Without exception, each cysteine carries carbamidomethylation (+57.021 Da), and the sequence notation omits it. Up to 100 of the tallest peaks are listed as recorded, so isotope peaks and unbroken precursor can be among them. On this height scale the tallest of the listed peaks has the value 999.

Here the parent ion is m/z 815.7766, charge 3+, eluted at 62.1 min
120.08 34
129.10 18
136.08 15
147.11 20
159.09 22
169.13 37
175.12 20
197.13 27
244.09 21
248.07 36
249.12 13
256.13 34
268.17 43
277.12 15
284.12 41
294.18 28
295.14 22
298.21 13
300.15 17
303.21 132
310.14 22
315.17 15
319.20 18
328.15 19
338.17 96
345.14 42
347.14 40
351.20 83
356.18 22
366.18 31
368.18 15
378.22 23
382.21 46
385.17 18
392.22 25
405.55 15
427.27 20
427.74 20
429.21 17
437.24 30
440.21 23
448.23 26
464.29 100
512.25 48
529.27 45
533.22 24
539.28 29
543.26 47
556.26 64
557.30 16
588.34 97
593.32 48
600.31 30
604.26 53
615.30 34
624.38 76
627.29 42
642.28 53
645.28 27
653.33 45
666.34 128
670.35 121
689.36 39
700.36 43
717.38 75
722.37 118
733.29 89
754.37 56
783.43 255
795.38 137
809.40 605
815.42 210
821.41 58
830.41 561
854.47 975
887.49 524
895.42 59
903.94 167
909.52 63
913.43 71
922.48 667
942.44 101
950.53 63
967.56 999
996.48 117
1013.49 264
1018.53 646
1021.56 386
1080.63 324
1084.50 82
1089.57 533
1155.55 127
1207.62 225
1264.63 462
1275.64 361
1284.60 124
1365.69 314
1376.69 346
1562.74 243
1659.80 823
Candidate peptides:
1. KANLQDIAILTGGEVISEELGFK: near certain
Modified residues: none
Elemental formula: C109H181N27O36
Monoisotopic mass: 2444.3163 Da
Precursor error: -3.4 ppm
Bonds covered: 17 of 22
Source protein: Uncharacterized protein (PPAR00522_LOCUS16354, A0A7S0V829)
Protein positions: 313-335
Fragment matches: 120.08 = imm(F) | 129.10 = y1-H2O | 147.11 = y1 | 244.09 = internal-QD | 294.18 = y2 | 298.21 = internal-IAI | 300.15 = internal-DIA | 345.14 = internal-TGGE | 351.20 = y3 | 392.22 = b7++ | 427.27 = b4 | 427.74 = b8++ | 464.29 = y4 | 593.32 = y5 | 653.33 = b6-NH3 | 670.35 = b6 | 722.37 = y6 | 783.43 = b7 | 809.40 = y7 | 854.47 = b8 | 922.48 = y8 | 950.53 = b9-NH3 | 967.56 = b9 | 1021.56 = y9 | 1080.63 = b10 | 1207.62 = y11 | 1264.63 = y12 | 1365.69 = y13

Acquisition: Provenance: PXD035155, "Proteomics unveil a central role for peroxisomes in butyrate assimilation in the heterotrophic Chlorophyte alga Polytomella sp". organism=Polytomella sp. SAG 198.80. Sample conditions: strain: SAG 198.80; material: cells; medium: HAP medium with acetate (1 gC/L); time: exponential growth phase. The protein sample was treated with trypsin for digestion. The instrument in this experiment was Q Exactive HF.